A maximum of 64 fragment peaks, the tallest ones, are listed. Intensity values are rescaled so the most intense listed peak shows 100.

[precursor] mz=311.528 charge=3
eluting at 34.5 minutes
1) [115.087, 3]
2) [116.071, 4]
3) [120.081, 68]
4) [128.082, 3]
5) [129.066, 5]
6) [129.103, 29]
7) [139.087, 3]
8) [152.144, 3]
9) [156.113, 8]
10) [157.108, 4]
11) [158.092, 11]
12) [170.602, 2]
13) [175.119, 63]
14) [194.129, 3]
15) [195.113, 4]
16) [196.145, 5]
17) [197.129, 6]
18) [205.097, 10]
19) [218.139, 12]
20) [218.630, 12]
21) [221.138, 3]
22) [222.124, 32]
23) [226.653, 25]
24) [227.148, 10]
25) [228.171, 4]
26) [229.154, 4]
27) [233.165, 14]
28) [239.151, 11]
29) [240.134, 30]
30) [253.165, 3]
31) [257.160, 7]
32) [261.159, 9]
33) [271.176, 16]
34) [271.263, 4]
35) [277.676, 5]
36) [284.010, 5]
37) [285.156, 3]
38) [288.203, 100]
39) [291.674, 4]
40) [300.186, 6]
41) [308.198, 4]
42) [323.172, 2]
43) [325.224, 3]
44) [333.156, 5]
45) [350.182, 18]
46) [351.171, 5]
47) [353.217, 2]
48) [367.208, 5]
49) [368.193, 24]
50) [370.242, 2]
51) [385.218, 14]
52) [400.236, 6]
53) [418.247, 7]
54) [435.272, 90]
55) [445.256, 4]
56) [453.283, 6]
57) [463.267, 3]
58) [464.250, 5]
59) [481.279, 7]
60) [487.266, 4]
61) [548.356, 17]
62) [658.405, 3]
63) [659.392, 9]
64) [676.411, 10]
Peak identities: [(175.119, "y1"), (288.203, "y2"), (435.272, "y3"), (218.139, "y3 2+"), (548.356, "y4"), (676.411, "y5"), (257.160, "b2"), (385.218, "b3"), (157.108, "y1-H2O"), (158.092, "y1-NH3"), (271.176, "y2-NH3"), (418.247, "y3-NH3"), (659.392, "y5-NH3"), (239.151, "b2-H2O"), (240.134, "b2-NH3"), (120.081, "b2-H2O 2+"), (367.208, "b3-H2O"), (368.193, "b3-NH3"), (481.279, "b4-NH3"), (233.165, "int(IF-CO)"), (261.159, "int(IF)"), (370.242, "int(KQI)")]
Assignment: QKQIFLR (confident, 99%)
Modifications: none
Formula: C43H73N13O10
Matched intensity: 66%
From protein: GRB2-related adapter protein 2 (GRAP2, O75791)
Protein positions: 140-146
Observed mass: 931.562 Da

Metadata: The specimen is from Homo sapiens. Digestion was done with trypsin. The method of fragmentation was HCD.